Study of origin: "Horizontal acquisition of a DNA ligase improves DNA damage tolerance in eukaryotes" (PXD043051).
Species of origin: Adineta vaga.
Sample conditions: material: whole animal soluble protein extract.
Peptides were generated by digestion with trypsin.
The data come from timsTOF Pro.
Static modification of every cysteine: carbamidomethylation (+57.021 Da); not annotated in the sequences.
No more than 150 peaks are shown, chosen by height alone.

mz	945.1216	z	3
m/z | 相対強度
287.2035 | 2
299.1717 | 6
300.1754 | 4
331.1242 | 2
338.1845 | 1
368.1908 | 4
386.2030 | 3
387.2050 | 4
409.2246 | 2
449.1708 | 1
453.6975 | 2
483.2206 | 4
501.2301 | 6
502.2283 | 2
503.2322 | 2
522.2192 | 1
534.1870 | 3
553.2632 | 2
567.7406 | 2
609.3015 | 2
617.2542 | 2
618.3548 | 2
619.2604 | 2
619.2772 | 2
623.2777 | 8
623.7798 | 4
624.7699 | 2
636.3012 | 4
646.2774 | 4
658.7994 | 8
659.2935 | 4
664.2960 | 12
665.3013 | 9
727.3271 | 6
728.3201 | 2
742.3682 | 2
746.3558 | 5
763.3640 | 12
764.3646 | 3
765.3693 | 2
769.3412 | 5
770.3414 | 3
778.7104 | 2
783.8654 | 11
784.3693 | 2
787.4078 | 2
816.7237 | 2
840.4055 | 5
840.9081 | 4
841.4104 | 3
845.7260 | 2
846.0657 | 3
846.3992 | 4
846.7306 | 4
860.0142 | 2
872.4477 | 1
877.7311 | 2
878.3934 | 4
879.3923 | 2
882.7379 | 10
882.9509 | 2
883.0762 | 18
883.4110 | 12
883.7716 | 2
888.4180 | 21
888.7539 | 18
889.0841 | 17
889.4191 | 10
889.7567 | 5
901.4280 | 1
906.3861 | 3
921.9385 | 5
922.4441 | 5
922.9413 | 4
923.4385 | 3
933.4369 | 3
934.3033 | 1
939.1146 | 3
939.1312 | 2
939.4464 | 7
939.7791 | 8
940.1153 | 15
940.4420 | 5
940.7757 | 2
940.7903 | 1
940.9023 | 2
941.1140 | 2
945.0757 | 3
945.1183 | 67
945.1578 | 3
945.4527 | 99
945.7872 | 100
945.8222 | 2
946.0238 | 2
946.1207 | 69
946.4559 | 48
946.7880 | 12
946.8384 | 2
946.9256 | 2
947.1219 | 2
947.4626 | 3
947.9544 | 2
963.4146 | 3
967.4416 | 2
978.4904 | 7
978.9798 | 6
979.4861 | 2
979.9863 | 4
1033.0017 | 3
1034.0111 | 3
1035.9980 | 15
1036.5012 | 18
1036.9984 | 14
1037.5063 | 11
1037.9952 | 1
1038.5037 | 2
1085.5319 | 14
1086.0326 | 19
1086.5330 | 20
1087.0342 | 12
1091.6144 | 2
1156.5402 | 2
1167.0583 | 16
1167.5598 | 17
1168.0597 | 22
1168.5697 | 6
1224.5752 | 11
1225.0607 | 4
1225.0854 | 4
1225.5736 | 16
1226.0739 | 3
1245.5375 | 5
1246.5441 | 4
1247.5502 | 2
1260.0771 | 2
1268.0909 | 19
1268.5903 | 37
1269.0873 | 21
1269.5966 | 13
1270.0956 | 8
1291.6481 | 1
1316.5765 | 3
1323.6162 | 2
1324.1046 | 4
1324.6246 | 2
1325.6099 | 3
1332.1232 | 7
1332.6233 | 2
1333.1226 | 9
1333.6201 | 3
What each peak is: 338.1845 [y_2 +YR], 409.2246 [y_3 +A], 609.3015 [y_5 +AE], 769.3412 [y_6 +C], 906.3861 [y_7 +H], 453.6975 [y_7++], 963.4146 [y_8 +G], 1245.5375 [y_11 +PQG], 623.2777 [y_11++], 1316.5765 [y_12 +A], 658.7994 [y_12++], 727.3271 [y_13++ +H], 783.8654 [y_14++ +L], 840.4055 [y_15++ +L], 921.9385 [y_16++ +Y], 978.4904 [y_17++ +L], 1035.9980 [y_18++ +D], 1085.5319 [y_19++ +V], 1167.0583 [y_20++ +Y], 1224.5752 [y_21++ +N(+0.98)], 1268.0909 [y_22++ +S], 845.7260 [y_22+++], 1332.1232 [y_23++ +Q], 888.4180 [y_23+++], 299.1717 [b_3 +GLQ], 386.2030 [b_4 +S], 501.2301 [b_5 +N(+0.98)], 664.2960 [b_6 +Y], 763.3640 [b_7 +V], 878.3934 [b_8 +D], 1033.0017 [b_19++], 1323.6162 [y_23-NH3++], 368.1908 [b_4-H2O], 483.2206 [b_5-H2O], 646.2774 [b_6-H2O], 636.3012 [a_6], 939.1146 [precursor-H2O+++], 939.4464 [precursor-NH3+++], 945.1183 [precursor+++], 331.1242 [internal QSN(+0.98)], 623.7798 [y_11++ M+1], 665.3013 [b_6 M+1], 764.3646 [b_7 M+1], 765.3693 [b_7 M+2], 770.3414 [y_6 M+1], 784.3693 [y_14++ M+1], 840.9081 [y_15++ M+1], 841.4104 [y_15++ M+2], 846.0657 [y_22+++ M+1], 846.3992 [y_22+++ M+2], 846.7306 [y_22+++ M+3], 879.3923 [b_8 M+1], 888.7539 [y_23+++ M+1], 889.0841 [y_23+++ M+2], 889.4191 [y_23+++ M+3], 922.4441 [y_16++ M+1], 922.9413 [y_16++ M+2], 923.4385 [y_16++ M+3], 939.7791 [precursor-NH3+++ M+1], 940.1153 [precursor-NH3+++ M+2], 940.4420 [precursor-NH3+++ M+3], 945.4527 [precursor+++ M+1], 945.7872 [precursor+++ M+2], 946.1207 [precursor+++ M+3], 1036.5012 [y_18++ M+1], 1036.9984 [y_18++ M+2], 1037.5063 [y_18++ M+3], 1086.0326 [y_19++ M+1], 1086.5330 [y_19++ M+2], 1087.0342 [y_19++ M+3], 1167.5598 [y_20++ M+1], 1168.0597 [y_20++ M+2], 1168.5697 [y_20++ M+3], 1225.0854 [y_21++ M+1], 1246.5441 [y_11 M+1], 1247.5502 [y_11 M+2], 1268.5903 [y_22++ M+1], 1269.0873 [y_22++ M+2], 1269.5966 [y_22++ M+3], 1332.6233 [y_23++ M+1]
Suggested sequence: GLQSN(+0.98)YVDLYLLHAPQGGHCAEAYR (almost certain)
PTMs: deamidation on N5
Calculated mass: 2832.3290 Da
Explained intensity: 77%
Cleavages seen: 19 of 24
Order not shown by the fragments: G1-L2, P15-G17, A21-E22, Y24-R25